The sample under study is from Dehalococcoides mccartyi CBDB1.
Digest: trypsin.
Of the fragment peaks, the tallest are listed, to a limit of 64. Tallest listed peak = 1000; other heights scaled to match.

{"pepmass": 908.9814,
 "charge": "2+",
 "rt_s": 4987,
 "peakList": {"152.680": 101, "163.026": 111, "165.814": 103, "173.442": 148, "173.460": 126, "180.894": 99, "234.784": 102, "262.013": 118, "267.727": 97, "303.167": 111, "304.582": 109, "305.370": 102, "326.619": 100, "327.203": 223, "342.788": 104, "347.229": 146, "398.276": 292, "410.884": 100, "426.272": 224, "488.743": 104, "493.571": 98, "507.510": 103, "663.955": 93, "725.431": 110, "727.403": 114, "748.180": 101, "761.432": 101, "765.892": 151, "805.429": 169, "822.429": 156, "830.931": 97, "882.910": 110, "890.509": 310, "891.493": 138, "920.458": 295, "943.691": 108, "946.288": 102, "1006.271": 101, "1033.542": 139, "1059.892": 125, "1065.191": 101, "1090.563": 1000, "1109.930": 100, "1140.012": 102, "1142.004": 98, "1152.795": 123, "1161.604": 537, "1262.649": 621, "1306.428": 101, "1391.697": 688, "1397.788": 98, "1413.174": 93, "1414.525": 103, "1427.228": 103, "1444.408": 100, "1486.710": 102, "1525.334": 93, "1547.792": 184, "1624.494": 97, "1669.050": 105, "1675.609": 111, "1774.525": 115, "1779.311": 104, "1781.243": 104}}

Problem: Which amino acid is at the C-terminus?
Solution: Residue: lysine (K).

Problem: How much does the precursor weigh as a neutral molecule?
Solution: 1815.948 Da [(m/z − 1.00728) × 2].

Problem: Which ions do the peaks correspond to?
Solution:
y10	1090.56
y13	1391.70
y12	1262.65
y11	1161.60
y8	920.46
a5	398.28
b5	426.27
b4	327.20
y15	1547.79
y7	805.43
y16-NH3(2+)	822.43
y15-NH3(2+)	765.89
y3	347.23
y9	1033.54
b8	727.40
y16(2+)	830.93

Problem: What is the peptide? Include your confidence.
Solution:
  GVIGVETAGLDTDELSLK	99%